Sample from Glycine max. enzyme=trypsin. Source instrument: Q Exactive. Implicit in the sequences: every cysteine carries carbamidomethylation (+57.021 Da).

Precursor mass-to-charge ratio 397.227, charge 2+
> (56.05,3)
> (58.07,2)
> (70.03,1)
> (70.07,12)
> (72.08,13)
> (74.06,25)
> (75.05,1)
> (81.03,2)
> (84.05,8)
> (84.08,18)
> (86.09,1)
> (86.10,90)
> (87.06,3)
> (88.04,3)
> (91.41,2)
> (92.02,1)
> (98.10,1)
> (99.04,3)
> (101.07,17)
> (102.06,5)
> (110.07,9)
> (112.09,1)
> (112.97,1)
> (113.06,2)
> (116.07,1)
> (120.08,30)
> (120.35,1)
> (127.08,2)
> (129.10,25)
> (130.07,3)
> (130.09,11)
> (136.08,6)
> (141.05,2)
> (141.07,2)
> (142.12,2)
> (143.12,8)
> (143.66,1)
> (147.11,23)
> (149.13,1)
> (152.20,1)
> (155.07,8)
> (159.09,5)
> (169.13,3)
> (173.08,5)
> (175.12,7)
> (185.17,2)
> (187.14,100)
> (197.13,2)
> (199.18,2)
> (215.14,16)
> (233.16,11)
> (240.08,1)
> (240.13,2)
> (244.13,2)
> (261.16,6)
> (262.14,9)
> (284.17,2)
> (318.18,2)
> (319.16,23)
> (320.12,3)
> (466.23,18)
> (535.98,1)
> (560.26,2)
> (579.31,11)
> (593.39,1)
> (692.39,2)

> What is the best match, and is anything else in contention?
TLLFGDK
Confidence: firm, 99%

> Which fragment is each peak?
187.14 [a2], 86.10 [immonium L/I], 120.08 [immonium F], 129.10 [y1-H2O], 74.06 [a1], 147.11 [y1], 319.16 [y3], 466.23 [y4], 84.08 [immonium K-NH3], 215.14 [b2], 233.16 [int. LF-CO], 130.09 [y1-NH3], 579.31 [y5], 262.14 [y2], 261.16 [int. LF], 88.04 [immonium D], 320.12 [int. FGD], 244.13 [y2-H2O], 318.18 [int. LFG], 197.13 [b2-H2O], 692.39 [y6]

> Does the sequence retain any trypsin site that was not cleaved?
None.